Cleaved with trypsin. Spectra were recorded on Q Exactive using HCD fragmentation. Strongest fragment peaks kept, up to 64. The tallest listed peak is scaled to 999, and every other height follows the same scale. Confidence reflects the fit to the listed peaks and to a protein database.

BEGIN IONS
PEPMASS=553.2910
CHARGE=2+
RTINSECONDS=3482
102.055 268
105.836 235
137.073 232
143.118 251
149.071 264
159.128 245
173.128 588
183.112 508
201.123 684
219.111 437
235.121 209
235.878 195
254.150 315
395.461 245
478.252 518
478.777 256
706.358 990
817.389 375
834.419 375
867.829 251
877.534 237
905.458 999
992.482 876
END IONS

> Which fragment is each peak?
102.055 is immonium E, 173.128 is a2, 183.112 is b2-H2O, 201.123 is b2, 254.150 is b3-H2O, 478.252 is y4, 706.358 is y6, 817.389 is y7-NH3, 834.419 is y7, 905.458 is y8, 992.482 is y9

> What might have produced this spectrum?
LSAQEVETTK, almost certain, 99%